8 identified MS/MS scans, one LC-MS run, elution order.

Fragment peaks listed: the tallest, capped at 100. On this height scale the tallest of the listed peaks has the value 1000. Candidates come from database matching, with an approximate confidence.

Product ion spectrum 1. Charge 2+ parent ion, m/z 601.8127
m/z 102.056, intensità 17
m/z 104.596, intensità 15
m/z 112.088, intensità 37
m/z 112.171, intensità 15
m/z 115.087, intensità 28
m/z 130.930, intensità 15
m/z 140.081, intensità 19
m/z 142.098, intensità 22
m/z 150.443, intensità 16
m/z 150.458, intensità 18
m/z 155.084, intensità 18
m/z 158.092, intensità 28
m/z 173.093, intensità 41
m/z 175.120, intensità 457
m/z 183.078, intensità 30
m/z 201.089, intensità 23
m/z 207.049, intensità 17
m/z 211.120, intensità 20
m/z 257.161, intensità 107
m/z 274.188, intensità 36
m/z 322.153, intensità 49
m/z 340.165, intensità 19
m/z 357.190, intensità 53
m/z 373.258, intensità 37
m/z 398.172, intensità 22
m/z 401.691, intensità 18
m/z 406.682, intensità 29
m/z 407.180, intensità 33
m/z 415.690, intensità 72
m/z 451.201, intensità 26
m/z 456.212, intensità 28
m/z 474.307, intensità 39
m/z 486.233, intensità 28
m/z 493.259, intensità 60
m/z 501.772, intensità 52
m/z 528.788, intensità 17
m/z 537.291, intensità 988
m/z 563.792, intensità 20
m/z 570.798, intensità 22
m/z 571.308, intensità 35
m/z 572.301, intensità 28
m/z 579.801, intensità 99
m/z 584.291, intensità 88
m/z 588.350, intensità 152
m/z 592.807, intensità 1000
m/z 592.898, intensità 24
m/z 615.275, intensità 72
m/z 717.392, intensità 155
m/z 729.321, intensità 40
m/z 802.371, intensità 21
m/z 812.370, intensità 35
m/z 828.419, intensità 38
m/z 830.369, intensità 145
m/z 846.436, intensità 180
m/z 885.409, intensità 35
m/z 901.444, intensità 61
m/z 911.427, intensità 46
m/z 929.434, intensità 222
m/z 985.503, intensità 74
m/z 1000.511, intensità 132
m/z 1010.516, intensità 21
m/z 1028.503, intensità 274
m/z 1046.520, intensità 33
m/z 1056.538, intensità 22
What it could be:
- EAREENTVVR - 99%
Precursor error: +4.8 ppm; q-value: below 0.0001; Residues the ladder does not order: none
Annotated peaks:
ion	m/z
a1+	102.056
imm R-NH3	112.088
y1-NH3+	158.092
a2+	173.093
y1+	175.120
b2-H2O+	183.078
b2+	201.089
y2-NH3+	257.161
y2+	274.188
b3-NH3+	340.165
b3+	357.190
y3+	373.258
b7-H2O++	406.682
b7++	415.690
b8-H2O++	456.212
y4+	474.307
b4+	486.233
y8-NH3++	493.259
y8++	501.772
y9++	537.291
y5+	588.350
prec-H2O++	592.807
b5+	615.275
y6+	717.392
b6+	729.321
a7+	802.371
y7-H2O+	828.419
b7+	830.369
y7+	846.436
a8+	901.444
b8-H2O+	911.427
b8+	929.434
y8-NH3+	985.503
a9+	1000.511
b9+	1028.503
y9-NH3+	1056.538

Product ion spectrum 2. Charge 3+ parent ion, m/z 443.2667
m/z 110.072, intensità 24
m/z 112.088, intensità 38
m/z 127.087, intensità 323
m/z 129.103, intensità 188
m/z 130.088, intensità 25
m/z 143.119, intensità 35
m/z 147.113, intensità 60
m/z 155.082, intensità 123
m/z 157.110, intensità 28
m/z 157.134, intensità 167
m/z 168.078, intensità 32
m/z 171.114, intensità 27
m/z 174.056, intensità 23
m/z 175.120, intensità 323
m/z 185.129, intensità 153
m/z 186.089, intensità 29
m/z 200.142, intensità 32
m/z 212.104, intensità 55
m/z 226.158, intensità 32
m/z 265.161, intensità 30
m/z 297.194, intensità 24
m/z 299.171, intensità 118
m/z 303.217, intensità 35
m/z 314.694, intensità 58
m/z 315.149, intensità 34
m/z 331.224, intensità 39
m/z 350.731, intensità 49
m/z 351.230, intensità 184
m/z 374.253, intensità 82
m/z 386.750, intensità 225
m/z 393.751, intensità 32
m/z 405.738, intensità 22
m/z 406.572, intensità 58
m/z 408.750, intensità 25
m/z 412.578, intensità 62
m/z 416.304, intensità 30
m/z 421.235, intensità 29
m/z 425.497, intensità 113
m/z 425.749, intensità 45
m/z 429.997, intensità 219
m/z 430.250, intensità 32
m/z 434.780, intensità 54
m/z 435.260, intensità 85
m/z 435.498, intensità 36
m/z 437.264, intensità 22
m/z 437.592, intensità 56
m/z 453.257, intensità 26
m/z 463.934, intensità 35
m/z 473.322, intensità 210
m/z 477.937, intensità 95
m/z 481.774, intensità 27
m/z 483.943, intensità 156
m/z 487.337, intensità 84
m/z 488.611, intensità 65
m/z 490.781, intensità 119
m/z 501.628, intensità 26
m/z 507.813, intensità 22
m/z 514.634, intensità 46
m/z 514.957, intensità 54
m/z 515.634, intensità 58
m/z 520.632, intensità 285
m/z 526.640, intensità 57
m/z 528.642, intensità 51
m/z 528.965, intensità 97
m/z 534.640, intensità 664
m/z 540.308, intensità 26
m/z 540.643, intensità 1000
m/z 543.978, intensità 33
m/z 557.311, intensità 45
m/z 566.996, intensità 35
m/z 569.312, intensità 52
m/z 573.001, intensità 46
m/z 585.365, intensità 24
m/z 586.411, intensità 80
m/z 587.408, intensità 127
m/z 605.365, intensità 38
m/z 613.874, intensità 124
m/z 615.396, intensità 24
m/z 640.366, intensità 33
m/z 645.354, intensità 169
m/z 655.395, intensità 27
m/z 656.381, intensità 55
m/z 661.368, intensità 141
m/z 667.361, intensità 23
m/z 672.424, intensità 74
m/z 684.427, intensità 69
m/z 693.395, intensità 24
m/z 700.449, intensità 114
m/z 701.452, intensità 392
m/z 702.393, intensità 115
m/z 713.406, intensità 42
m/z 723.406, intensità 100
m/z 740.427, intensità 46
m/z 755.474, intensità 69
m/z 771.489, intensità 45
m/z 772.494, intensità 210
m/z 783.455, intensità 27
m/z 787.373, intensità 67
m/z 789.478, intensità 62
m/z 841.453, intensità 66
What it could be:
- TGERLVGQLAKR - 90%
Precursor error: +3.8 ppm; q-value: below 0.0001; Residues the ladder does not order: E3-L5
Annotated peaks:
ion	m/z
imm R-NH3	112.088
y1-H2O+	157.110
y1+	175.120
y2+	303.217
y3+	374.253
b8++	421.235
prec-H2O+++	437.264
prec-NH3+++	437.592
y4+	487.337
b5+	557.311
y10++	585.365
y11-NH3++	605.365
y11++	613.874
y5+	615.396
y6-NH3+	655.395
b6+	656.381
y6+	672.424
b7+	713.406
y7+	771.489
b8+	841.453

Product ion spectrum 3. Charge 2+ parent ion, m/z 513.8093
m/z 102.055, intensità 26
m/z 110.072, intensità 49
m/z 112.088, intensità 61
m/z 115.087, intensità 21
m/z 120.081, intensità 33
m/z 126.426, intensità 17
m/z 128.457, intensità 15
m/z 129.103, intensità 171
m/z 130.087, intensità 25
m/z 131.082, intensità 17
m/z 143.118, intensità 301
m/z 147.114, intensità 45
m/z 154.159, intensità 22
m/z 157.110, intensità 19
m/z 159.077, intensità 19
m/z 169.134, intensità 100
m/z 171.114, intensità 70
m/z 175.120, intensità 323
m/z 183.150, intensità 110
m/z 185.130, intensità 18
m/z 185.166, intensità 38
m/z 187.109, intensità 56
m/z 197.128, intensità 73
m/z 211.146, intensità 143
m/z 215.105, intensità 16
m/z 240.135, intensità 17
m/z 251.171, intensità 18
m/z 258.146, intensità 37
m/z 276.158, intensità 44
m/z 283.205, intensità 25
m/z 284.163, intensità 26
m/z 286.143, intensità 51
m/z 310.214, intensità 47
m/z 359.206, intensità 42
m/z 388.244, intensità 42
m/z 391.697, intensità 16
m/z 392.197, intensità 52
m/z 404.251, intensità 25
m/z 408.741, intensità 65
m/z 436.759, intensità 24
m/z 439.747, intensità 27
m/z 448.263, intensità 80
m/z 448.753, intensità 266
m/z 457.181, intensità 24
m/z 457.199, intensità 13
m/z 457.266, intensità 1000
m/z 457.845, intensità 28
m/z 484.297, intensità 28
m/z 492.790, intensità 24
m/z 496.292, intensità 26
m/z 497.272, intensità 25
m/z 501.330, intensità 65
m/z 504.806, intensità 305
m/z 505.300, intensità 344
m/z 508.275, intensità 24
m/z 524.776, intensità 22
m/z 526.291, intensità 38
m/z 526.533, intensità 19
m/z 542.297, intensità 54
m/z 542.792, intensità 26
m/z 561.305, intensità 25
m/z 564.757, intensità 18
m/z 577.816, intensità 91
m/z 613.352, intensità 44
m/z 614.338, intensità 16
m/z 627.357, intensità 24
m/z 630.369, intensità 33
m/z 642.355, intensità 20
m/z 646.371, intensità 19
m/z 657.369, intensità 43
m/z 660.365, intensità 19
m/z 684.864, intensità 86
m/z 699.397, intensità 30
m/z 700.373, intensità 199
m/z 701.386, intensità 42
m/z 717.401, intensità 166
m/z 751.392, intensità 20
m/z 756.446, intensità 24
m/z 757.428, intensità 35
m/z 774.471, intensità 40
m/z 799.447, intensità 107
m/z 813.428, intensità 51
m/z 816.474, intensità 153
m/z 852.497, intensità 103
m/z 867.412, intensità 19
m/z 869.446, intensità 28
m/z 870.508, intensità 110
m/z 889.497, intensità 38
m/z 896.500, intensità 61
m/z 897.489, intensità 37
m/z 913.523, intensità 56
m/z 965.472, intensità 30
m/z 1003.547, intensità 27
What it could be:
- LPVSELGRR - 99%
Precursor error: +5.7 ppm; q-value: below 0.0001; Residues the ladder does not order: G7-R8
Annotated peaks:
ion	m/z
imm E	102.055
imm R-NH3	112.088
int(LG-CO)	143.118
y1-H2O+	157.110
int(PV-CO)	169.134
int(LG)	171.114
y1+	175.120
a2+	183.150
int(VS)	187.109
int(PV)	197.128
b2+	211.146
y4++	251.171
int(PVS)	284.163
b3+	310.214
y6++	359.206
y3+	388.244
y7++	408.741
y8-H2O++	448.263
y8-NH3++	448.753
y8++	457.266
y4-NH3+	484.297
y4+	501.330
prec-H2O++	504.806
prec-NH3++	505.300
b5-H2O+	508.275
b5+	526.291
y5-NH3+	613.352
y5+	630.369
y6-H2O+	699.397
y6-NH3+	700.373
y6+	717.401
y7-NH3+	799.447
y7+	816.474
b8+	852.497
y8-NH3+	896.500
y8+	913.523

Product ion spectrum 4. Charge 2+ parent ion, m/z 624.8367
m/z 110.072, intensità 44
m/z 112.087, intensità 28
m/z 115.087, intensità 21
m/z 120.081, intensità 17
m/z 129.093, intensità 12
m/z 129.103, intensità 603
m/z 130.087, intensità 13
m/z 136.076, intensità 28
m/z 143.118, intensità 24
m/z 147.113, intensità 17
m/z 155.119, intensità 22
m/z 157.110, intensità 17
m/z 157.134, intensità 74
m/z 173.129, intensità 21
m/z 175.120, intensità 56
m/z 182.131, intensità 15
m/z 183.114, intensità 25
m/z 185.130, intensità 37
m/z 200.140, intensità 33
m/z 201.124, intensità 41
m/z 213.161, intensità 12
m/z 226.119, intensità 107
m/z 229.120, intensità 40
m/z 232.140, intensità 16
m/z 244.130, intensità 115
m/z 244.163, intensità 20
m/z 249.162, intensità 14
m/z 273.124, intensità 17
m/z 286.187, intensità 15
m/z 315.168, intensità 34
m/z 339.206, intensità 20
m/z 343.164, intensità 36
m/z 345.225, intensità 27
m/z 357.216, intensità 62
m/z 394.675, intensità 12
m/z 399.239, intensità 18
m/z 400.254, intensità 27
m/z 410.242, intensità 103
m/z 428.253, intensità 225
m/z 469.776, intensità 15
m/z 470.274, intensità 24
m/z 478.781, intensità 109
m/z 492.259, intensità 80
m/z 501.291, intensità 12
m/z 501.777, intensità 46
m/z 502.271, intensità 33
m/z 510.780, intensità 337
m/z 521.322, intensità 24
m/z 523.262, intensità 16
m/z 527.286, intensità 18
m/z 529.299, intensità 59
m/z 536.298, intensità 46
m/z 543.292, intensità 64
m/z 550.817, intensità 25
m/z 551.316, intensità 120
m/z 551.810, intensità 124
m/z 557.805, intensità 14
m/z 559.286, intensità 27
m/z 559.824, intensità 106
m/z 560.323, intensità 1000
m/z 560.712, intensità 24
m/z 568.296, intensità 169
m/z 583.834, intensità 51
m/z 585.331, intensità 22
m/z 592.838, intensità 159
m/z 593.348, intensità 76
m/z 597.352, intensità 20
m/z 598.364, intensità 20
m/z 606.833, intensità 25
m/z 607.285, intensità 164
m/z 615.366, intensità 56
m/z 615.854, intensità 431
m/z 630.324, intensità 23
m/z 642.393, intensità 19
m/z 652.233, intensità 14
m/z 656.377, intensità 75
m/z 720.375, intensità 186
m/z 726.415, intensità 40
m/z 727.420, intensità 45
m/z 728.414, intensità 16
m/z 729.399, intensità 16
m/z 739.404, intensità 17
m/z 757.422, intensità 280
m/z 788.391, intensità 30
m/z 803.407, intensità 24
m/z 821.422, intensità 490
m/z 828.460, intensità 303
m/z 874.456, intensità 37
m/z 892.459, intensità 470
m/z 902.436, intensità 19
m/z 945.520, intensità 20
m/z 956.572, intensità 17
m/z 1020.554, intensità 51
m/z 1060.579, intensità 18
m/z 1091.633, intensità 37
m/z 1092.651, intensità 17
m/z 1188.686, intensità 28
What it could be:
- LDKATIDM(+15.99)LGR - 99%
Precursor error: +3.6 ppm; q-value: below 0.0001; Residues the ladder does not order: none
Annotated peaks:
ion	m/z
imm R-NH3	112.087
y1-H2O+	157.110
y1+	175.120
a2+	201.124
b2+	229.120
y2+	232.140
int(DKA)	315.168
b3-H2O+	339.206
y3+	345.225
b3+	357.216
a4+	400.254
b4-H2O+	410.242
b4+	428.253
y9-CH4SO++	478.781
y4+	492.259
y9-H2O++	501.777
y9-NH3++	502.271
y9++	510.780
b5+	529.299
y10-CH4SO++	536.298
y5-CH4SO+	543.292
y10-H2O++	559.286
y10++	568.296
prec-CH4SO++	592.838
y5+	607.285
b6+	642.393
y6-CH4SO+	656.377
y6+	720.375
b7-H2O+	739.404
b7+	757.422
y7-H2O+	803.407
y7+	821.422
y8-CH4SO+	828.460
y8-H2O+	874.456
y8+	892.459
y9+	1020.554

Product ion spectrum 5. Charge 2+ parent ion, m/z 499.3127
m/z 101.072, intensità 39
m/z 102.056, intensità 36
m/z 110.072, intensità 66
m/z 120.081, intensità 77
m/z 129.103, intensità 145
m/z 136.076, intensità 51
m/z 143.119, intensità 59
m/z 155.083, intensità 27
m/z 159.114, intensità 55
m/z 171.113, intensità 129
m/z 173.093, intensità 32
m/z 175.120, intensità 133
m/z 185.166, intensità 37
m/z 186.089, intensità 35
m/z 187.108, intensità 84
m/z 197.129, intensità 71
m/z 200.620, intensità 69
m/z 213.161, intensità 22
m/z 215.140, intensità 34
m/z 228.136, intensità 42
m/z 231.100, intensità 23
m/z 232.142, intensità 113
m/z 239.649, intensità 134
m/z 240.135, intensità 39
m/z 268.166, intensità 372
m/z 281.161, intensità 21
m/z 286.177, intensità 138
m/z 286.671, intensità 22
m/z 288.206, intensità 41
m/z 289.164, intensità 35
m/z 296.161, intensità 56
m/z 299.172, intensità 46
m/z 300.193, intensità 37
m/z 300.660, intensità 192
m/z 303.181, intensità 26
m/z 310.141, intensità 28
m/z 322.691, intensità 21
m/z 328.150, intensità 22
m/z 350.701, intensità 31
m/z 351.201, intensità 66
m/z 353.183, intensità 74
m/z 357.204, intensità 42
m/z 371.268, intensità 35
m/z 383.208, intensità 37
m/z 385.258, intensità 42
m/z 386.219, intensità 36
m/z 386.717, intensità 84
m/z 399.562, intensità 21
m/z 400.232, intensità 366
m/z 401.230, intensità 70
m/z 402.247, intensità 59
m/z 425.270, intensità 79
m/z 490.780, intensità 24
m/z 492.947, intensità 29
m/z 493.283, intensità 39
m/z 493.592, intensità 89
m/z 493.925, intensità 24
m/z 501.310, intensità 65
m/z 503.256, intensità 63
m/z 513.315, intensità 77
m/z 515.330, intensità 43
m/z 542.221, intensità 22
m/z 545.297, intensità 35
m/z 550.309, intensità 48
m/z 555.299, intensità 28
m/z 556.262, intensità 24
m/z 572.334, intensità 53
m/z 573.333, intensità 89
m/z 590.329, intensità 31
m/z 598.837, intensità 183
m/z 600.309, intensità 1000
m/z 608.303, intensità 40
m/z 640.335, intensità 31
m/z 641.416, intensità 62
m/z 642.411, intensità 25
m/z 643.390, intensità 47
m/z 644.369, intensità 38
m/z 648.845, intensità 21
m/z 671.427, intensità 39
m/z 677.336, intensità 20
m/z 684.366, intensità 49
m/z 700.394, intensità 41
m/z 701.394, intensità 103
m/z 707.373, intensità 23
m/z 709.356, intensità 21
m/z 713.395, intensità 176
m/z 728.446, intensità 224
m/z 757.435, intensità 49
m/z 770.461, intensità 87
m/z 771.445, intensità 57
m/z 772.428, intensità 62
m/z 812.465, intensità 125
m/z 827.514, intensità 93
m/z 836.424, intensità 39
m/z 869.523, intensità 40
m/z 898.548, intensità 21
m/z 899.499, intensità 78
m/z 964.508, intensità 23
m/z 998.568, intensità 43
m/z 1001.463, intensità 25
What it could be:
- VAVGAVVLNR - 90%
Precursor error: +2.8 ppm; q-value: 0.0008; Residues the ladder does not order: A5-V6
Annotated peaks:
ion	m/z
a2+	143.119
b2+	171.113
y1+	175.120
y2+	289.164
y3+	402.247
y4+	501.310
y6+	671.427
y7+	728.446
y8+	827.514
y9+	898.548

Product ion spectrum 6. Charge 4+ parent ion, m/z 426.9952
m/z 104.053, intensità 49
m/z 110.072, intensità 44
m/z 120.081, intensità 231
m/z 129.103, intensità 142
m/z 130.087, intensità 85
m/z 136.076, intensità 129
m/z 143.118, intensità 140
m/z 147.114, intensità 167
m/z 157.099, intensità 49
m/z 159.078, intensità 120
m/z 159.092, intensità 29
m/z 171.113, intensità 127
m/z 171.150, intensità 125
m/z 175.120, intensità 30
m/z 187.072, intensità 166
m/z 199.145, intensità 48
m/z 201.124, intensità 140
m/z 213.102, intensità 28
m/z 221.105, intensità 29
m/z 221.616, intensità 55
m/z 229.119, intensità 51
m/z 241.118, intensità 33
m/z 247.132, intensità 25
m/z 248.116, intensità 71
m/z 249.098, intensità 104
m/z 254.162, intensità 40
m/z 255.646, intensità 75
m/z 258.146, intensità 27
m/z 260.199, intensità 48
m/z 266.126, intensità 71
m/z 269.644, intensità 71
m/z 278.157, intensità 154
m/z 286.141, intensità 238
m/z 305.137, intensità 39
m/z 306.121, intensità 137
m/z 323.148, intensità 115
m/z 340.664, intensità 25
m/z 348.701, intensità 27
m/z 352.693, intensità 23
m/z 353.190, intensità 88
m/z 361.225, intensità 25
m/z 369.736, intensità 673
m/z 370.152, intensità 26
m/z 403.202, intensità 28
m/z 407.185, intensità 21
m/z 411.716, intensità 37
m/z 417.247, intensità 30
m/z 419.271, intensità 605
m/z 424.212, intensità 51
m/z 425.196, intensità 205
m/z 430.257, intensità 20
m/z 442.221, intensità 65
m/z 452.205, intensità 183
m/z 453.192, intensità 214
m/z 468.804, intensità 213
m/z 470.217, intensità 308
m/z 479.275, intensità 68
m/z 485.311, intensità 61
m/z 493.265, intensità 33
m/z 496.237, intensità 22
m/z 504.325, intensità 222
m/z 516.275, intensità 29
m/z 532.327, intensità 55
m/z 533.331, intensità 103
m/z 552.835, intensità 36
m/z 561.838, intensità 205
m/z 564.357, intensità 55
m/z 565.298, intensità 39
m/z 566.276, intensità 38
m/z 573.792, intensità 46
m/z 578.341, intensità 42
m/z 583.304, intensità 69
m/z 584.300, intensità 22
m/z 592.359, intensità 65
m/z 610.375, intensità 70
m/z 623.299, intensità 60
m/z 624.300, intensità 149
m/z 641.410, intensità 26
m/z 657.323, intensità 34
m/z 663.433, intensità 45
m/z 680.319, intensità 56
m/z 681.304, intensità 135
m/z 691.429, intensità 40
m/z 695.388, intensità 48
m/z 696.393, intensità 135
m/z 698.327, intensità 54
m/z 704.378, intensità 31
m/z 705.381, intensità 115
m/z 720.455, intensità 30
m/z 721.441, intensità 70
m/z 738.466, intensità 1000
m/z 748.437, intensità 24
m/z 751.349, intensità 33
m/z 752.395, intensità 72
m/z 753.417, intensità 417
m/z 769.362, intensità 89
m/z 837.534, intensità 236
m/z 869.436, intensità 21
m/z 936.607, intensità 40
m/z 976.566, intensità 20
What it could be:
- QHGFIDAVVPRPQLK - 99%
Precursor error: +2.7 ppm; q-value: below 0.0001; Residues the ladder does not order: Q1-H2, P12-Q13
Annotated peaks:
ion	m/z
imm H	110.072
imm F	120.081
y1-H2O+	129.103
y1-NH3+	130.087
int(AV-CO)	143.118
y1+	147.114
int(DA-CO)	159.078
int(AV)	171.113
int(VV-CO)	171.150
int(DA)	187.072
int(VV)	199.145
int(ID-CO)	201.124
int(ID)	229.119
b2-H2O+	248.116
b2-NH3+	249.098
int(PR)	254.162
y2+	260.199
b2+	266.126
int(DAV)	286.141
b3-H2O+	305.137
b3-NH3+	306.121
b3+	323.148
b6-H2O++	340.664
y6-NH3++	361.225
y6++	369.736
y7++	419.271
a4+	442.221
b4-H2O+	452.205
b4-NH3+	453.192
y8++	468.804
b4+	470.217
int(PRPQ)	479.275
y4+	485.311
y9++	504.325
y10-H2O++	552.835
y10++	561.838
b5-NH3+	566.276
b5+	583.304
int(PRPQL)	592.359
y5+	641.410
b6-H2O+	680.319
b6-NH3+	681.304
b6+	698.327
y6-NH3+	721.441
y6+	738.466
b7-H2O+	751.349
b7+	769.362
y7+	837.534
y8+	936.607

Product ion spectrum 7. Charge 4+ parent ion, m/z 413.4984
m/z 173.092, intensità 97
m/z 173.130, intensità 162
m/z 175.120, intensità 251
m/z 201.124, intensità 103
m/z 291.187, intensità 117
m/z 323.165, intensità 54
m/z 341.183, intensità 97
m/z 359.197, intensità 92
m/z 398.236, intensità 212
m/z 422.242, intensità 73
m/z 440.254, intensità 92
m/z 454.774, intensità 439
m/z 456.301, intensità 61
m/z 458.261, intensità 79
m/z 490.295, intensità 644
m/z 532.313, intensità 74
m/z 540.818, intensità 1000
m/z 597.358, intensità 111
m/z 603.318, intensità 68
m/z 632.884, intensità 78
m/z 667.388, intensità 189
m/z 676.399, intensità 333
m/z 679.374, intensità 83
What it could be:
- VSLSAITALVDRLHR - 99%
Precursor error: +4.1 ppm; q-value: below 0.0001; Residues the ladder does not order: V1-L3, V10-D11, R12-H14
Annotated peaks:
ion	m/z
int(TA)	173.092
int(SL-CO)	173.130
y1+	175.120
int(SL)	201.124
y4++	291.187
y6++	398.236
b5-H2O+	440.254
y7++	454.774
b5+	458.261
y8++	490.295
y9-NH3++	532.313
y9++	540.818
y10++	597.358
y11++	632.884
y12-H2O++	667.388
y12++	676.399
y5-NH3+	679.374

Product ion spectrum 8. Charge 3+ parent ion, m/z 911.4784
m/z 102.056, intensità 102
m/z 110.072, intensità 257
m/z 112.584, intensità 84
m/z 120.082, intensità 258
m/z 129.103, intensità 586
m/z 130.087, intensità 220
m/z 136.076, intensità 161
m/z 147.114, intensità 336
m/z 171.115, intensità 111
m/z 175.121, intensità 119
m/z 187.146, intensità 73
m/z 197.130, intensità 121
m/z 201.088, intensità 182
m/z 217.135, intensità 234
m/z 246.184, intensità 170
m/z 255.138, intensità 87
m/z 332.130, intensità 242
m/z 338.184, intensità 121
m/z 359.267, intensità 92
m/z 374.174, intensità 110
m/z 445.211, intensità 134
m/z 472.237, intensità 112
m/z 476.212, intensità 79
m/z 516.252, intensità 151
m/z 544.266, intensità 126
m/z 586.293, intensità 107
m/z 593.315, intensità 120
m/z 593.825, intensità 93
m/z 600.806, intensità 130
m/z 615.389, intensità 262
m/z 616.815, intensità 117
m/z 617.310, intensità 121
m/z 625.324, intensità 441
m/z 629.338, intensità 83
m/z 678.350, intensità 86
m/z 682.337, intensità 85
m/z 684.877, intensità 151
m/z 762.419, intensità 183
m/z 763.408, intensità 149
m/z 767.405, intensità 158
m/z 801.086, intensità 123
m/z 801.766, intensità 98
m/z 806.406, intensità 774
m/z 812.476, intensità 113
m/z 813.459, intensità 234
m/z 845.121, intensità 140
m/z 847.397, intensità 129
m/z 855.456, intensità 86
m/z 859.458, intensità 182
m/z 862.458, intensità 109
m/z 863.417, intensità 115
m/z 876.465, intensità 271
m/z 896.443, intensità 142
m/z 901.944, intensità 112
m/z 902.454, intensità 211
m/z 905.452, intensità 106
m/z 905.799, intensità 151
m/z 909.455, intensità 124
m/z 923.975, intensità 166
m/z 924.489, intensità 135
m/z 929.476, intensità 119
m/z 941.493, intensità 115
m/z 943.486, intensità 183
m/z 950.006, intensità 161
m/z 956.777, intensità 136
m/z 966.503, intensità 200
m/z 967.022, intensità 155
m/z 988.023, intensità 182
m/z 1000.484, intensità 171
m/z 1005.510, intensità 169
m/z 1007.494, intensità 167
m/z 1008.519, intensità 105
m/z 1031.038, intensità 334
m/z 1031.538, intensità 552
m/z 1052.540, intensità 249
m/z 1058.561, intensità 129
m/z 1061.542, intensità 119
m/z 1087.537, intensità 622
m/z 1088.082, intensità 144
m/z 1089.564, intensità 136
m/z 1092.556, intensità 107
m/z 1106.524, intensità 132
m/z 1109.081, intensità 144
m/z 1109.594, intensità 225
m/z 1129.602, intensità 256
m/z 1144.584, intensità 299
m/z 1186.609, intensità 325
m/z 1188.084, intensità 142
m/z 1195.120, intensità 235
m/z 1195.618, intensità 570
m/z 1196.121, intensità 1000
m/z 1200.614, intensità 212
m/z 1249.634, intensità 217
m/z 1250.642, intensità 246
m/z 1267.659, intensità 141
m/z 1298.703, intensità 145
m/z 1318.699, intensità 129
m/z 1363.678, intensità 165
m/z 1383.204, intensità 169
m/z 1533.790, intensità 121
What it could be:
- AEMLALEKEALGLYISGHPLEEYR - 99%
Precursor error: +8.9 ppm; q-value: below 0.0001; Residues the ladder does not order: A1-E2, A10-L11, G12-L13, P19-E22
Annotated peaks:
ion	m/z
imm E	102.056
imm H	110.072
imm Y	136.076
y1+	175.121
b2+	201.088
b3+	332.130
y2+	338.184
int(EML)	374.174
b4+	445.211
y7++	472.237
b5+	516.252
y9++	544.266
y10++	600.806
b6+	629.338
y11++	682.337
y6+	806.406
y15++	859.458
prec-H2O+++	905.452
prec-NH3+++	905.799
y16++	923.975
y17++	988.023
y8+	1000.484
y18++	1052.540
y9+	1087.537
y19++	1109.081
y20++	1144.584
y10+	1200.614
y11+	1363.678
y13+	1533.790
Another precursor seems to contribute: KFGSPMITNDGVTIAREIELTDPFENM(+15.99)GAQLVK (4+), giving y1+ 147.114, y2+ 246.184, y3+ 359.267, y6+ 615.389, y7+ 762.419, b8+ 862.458, y8+ 876.465, y9+ 1005.510, y11+ 1249.634

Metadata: Organism of origin: Desulfofundulus sp. TPOSR. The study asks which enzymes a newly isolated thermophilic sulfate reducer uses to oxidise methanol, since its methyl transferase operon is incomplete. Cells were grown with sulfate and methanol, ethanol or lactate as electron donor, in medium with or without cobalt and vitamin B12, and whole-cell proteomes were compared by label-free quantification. Sample conditions: strain: TPOSR (DSM 110707); genome: GCF_011393055.1; material: cells; treatment: lactate (20 mM) as electron donor; time: mid-exponential phase. enzyme=trypsin. Spectra from Orbitrap Exploris 480, fragmentation method HCD.